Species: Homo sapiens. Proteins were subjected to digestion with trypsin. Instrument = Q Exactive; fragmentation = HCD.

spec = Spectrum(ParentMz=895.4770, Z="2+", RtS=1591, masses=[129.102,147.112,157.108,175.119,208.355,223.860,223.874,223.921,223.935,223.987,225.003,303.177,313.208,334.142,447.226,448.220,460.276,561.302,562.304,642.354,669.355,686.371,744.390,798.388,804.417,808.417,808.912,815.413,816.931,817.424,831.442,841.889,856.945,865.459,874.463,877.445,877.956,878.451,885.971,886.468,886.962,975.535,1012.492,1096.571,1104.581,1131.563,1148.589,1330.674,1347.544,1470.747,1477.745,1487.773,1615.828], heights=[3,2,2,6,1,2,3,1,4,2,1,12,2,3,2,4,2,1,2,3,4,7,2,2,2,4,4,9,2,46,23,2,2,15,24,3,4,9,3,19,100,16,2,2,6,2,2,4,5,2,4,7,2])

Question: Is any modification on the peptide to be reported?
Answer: None to report.

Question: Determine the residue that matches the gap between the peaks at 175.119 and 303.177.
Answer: The difference is 128.058, which corresponds to glutamine (Q), residue mass 128.059.

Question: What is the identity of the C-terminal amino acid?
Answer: Arginine (R)

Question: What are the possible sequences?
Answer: {"RRFPEEPHVPLEQR": "very strong"}

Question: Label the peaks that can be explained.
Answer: 157.108 = y1-H2O, 175.119 = y1, 303.177 = y2, 313.208 = b2, 448.220 = b7-NH3 2+, 460.276 = b3, 642.354 = y5, 686.371 = b5, 744.390 = b12 2+, 798.388 = b6-NH3, 808.417 = b13 2+, 808.912 = y13-NH3 2+, 815.413 = b6, 817.424 = y13 2+, 886.468 = precursor-H2O 2+, 886.962 = precursor-NH3 2+, 975.535 = y8, 1104.581 = y9, 1131.563 = b9-NH3, 1148.589 = b9, 1330.674 = y11, 1470.747 = b12-NH3, 1477.745 = y12, 1487.773 = b12, 1615.828 = b13